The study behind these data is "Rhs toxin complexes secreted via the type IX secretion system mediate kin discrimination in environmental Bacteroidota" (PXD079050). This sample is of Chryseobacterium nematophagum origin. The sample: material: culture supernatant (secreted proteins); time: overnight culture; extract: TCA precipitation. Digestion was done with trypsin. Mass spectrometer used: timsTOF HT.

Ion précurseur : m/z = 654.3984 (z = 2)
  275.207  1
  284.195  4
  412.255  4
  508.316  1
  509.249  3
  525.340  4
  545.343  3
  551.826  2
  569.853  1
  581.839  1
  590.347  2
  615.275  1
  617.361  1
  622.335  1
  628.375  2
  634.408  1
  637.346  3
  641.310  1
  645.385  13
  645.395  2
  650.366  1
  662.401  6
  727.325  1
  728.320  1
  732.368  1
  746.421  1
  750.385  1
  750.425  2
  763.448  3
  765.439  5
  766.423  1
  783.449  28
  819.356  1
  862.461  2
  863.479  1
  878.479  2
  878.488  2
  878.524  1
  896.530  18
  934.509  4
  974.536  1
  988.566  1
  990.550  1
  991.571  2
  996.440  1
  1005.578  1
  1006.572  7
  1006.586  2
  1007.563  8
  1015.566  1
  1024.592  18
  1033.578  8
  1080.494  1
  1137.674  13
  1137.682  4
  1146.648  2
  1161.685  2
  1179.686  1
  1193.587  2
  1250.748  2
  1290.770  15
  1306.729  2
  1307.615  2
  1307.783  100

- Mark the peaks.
  275.21 is y2 +KK | 545.34 is y5 +GNV | 783.45 is y7 +HT | 896.53 is y8 +I | 1024.59 is y9 +Q | 1137.67 is y10 +I | 1250.75 is y11 +I | 284.20 is b3 +GII | 412.26 is b4 +Q | 525.34 is b5 +I | 662.40 is b6 +H | 763.45 is b7 +T | 934.51 is b9 +GN | 1033.58 is b10 +V | 1161.69 is b11 +K | 628.38 is y6-H2O | 765.44 is y7-H2O | 766.42 is y7-NH3 | 878.52 is y8-H2O | 1006.59 is y9-H2O | 1007.56 is y9-NH3 | 617.36 is y11-NH3 2+ | 508.32 is b5-NH3 | 746.42 is b7-NH3 | 1015.57 is b10-H2O | 634.41 is a6 | 1005.58 is a10 | 645.39 is precursor-H2O 2+ | 1307.78 is precursor

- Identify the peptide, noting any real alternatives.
    GIIQIHTGNVKK	0.99

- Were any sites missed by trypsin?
  Cleavage was missed after K11, for a total of 1.